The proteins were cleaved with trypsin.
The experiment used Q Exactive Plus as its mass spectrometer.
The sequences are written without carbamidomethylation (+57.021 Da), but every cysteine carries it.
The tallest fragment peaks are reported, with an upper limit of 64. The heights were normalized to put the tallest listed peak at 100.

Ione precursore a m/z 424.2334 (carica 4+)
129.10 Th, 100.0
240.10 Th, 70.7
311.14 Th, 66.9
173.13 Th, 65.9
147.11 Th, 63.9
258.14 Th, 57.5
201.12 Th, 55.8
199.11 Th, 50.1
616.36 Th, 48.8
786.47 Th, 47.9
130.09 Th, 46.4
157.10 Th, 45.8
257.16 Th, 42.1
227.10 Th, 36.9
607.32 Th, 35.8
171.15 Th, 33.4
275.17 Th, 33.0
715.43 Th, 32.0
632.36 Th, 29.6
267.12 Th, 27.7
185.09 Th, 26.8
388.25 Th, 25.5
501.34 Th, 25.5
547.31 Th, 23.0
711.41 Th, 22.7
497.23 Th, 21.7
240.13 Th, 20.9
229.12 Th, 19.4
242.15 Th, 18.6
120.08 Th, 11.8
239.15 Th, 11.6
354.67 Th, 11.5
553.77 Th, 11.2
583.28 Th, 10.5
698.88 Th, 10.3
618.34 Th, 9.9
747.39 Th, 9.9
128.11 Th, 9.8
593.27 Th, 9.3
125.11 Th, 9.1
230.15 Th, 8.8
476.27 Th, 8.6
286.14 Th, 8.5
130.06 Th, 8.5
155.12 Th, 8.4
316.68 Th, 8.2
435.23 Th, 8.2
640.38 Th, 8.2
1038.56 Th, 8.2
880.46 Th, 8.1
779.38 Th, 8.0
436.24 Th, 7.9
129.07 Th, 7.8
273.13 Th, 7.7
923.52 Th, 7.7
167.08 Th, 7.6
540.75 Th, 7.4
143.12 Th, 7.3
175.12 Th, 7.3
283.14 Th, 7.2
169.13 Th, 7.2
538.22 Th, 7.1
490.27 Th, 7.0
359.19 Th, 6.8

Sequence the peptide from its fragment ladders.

The precursor sits at m/z 424.2334 with charge 4+, so the neutral mass is 1692.904 Da.

The y series is read from the C-terminus and starts from water plus a proton (19.018):
y1 147.11: +128.09 = K
y2 275.17: +128.06 = Q
y3 388.25: +113.08 = L/I
y4 501.34: +113.09 = L/I
y5 616.36: +115.02 = D
y6 715.43: +99.07 = V
y7 786.47: +71.04 = A
y8 923.52: +137.05 = H
y9 1038.56: +115.04 = D
Subtract the last y ion from the whole peptide (MH+): 655.35 = an unread stretch

That gives [655.35]DHAVDLLQK; these steps do not settle the rest. L = Leu or Ile.

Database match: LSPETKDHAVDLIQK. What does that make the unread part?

655.35 = LSPETK (calculated 655.354)
Its calculated mass is 1692.905 Da, and the precursor gives 1692.904.

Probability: 0.99
Peaks accounted for: 129.10 = y1-H2O | 130.09 = y1-NH3 | 147.11 = y1 | 173.13 = a2 | 201.12 = b2 | 257.16 = y2-H2O | 258.14 = y2-NH3 | 275.17 = y2 | 286.14 = internal AVD | 388.25 = y3 | 501.34 = y4 | 616.36 = y5 | 698.88 = y12^2 | 715.43 = y6 | 747.39 = y13^2 | 786.47 = y7 | 923.52 = y8 | 1038.56 = y9